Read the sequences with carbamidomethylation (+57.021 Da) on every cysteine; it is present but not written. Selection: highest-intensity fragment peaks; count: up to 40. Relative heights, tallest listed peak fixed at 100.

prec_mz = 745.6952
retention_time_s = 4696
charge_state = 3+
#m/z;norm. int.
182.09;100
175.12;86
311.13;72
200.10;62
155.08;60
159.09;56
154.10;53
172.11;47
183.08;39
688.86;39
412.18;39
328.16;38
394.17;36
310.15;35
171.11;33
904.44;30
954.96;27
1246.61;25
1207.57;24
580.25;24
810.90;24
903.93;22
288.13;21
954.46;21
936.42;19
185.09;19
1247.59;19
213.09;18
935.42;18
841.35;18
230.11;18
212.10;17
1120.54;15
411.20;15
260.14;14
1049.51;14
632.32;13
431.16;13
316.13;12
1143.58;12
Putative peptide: QAQTWEDLPAEIRETYER (probable)
PTMs: none
Mass error: +1.5 ppm
Matched intensity: 71%
Bond coverage: 7 of 17
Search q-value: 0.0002
Precursor neutral mass: 2234.064 Da
Residues the ladder does not order: Q1-A2, E6-D7, P9-E17
Peak annotations: b2-18 = 182.09, y1 = 175.12, b3-17 = 311.13, b2 = 200.10, imm(W) = 159.09, a2 = 172.11, b2-17 = 183.08, y11^2 = 688.86, b4-17 = 412.18, b3 = 328.16, b3-18 = 310.15, y14^2 isotope = 904.44, y15^2 isotope = 954.96, y10-17 = 1246.61, y13^2 = 810.90, y14^2 = 903.93, TW internal = 288.13, y15^2 = 954.46, b7-18 = 841.35, QT internal = 230.11, QT-18 internal = 212.10, b4-18 = 411.20, TW-28 internal = 260.14, y10^2 = 632.32, WED internal = 431.16, WE internal = 316.13

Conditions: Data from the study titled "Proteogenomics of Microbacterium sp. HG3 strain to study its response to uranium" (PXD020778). Derived from Microbacterium sp. Recorded for this sample: strain: HG3. The proteins had been digested by trypsin. Acquisition was done on Q Exactive HF.